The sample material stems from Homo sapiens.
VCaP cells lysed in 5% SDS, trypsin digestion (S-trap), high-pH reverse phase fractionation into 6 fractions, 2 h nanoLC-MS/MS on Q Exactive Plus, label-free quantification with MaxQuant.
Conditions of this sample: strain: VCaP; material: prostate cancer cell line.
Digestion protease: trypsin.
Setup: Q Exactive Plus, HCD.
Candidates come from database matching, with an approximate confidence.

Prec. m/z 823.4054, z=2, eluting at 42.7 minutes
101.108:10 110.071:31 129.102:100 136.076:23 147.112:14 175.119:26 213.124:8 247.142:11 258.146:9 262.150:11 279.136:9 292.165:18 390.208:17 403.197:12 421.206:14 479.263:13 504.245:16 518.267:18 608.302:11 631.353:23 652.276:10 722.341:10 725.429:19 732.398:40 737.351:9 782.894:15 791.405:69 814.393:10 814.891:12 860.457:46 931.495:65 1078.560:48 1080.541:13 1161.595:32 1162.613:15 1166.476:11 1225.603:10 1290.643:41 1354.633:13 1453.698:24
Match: KYEM[+15.9949]FAQTLQQSR
Probability: 99%
Mods: oxidation on M4
Chemical formula: C71H112N20O23S
Theoretical neutral mass: 1644.7930 Da
Matched intensity: 66%
Protein match: Transitional endoplasmic reticulum ATPase (VCP, P55072)
Protein's organism: Homo sapiens
Order not shown by the fragments: K1-Y2
What each peak is: a1 101.108, Imm-Y 136.076, y1 175.119, y2 262.150, b2 292.165, y3 390.208, b3-H2O 403.197, b3 421.206, b4-CH4SO 504.245, y4 518.267, y5 631.353, y6 732.398, p-CH4SO++ 791.405, p-H2O++ 814.393, p-NH3++ 814.891, y7 860.457, y8 931.495, y9 1078.560, y10-CH4SO 1161.595, y10 1225.603, y11-CH4SO 1290.643, y11 1354.633, y12-CH4SO 1453.698